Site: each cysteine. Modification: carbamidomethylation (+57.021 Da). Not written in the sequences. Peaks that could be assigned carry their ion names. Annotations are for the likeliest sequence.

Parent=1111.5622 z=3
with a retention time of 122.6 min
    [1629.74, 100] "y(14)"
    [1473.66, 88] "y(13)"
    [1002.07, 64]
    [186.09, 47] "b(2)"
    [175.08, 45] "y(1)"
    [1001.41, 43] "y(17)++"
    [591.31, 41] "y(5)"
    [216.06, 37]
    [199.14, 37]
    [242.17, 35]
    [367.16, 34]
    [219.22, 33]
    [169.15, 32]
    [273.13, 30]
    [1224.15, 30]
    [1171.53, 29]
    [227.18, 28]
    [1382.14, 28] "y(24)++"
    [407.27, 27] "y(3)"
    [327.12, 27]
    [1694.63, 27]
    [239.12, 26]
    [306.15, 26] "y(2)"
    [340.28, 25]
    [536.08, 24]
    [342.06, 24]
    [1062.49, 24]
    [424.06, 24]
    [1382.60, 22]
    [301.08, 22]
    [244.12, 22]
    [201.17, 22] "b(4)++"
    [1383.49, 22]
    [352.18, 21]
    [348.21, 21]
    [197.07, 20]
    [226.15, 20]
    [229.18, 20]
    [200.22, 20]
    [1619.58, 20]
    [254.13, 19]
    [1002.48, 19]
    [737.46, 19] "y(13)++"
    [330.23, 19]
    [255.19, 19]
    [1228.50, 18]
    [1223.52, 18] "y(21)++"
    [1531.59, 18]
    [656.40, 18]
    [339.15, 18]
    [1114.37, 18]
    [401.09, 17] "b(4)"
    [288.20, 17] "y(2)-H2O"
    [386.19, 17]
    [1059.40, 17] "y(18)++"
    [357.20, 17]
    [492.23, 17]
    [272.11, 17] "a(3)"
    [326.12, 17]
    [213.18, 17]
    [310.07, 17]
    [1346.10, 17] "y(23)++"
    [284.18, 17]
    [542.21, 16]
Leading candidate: GQNTGIAFVSLKDWADRPGEENKVEAITMR
Estimated confidence: 90%
Matched intensity: 35%; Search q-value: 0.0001; Organism: Escherichia coli; Measured neutral mass: 3331.665 Da

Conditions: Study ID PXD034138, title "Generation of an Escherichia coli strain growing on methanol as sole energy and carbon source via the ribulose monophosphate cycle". Material from Escherichia coli was analysed. Sample conditions: material: cells. Digestion enzyme: trypsin. Instrument = Orbitrap Fusion Lumos. Fragment tolerance: 0.5 m/z.